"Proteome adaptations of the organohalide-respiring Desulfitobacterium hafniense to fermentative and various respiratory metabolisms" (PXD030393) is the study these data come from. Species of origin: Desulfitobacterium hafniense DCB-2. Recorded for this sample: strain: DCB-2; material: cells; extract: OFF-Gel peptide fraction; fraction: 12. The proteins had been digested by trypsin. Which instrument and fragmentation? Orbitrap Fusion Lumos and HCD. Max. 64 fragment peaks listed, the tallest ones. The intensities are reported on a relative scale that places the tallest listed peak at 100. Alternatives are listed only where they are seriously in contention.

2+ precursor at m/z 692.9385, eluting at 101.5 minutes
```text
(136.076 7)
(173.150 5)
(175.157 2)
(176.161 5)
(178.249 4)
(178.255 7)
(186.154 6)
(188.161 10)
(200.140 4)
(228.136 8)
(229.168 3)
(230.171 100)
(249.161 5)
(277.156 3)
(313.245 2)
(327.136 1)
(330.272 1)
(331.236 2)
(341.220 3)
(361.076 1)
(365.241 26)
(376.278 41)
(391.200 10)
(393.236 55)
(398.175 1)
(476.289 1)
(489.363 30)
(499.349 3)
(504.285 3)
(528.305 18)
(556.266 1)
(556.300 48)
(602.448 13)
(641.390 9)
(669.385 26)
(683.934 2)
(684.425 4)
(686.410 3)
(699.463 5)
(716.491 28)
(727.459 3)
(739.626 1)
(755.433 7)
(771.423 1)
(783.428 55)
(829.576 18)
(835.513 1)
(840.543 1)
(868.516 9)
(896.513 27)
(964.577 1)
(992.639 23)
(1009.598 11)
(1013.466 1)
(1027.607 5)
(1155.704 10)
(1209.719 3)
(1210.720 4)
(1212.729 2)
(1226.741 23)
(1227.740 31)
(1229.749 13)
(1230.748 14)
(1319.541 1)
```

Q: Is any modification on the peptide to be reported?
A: Yes, the following: a TMT 6/10/11-plex tag on the N-terminus and a TMT 6/10/11-plex tag on K7.

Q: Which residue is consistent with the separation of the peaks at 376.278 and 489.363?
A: Peak-to-peak difference 113.085; matches leucine or isoleucine (L/I), residue mass 113.084.

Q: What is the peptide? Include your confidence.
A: [TMT6plex]-YYINILK[TMT6plex]
Reliability: 0.99

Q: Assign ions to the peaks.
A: {"136.076": "imm(Y)", "200.140": "int(IN-CO)", "228.136": "int(IN)", "230.171": "intact tag", "249.161": "int(YI-CO)", "277.156": "int(YI)", "341.220": "int(INI)", "365.241": "a1", "376.278": "y1", "391.200": "int(YIN)", "393.236": "b1", "489.363": "y2", "504.285": "int(YINI)", "528.305": "a2", "556.300": "b2", "602.448": "y3", "641.390": "a3", "669.385": "b3", "683.934": "parent-H2O^2", "684.425": "parent-NH3^2", "699.463": "y4-NH3", "716.491": "y4", "755.433": "a4", "783.428": "b4", "829.576": "y5", "868.516": "a5", "896.513": "b5", "992.639": "y6", "1009.598": "b6"}

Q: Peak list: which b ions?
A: b1, b2, b3, b4, b5 and b6.

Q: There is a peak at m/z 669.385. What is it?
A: The peak at m/z 669.385 is b3: the first 3 residues (YYI), charge 1+.

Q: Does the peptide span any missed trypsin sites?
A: None.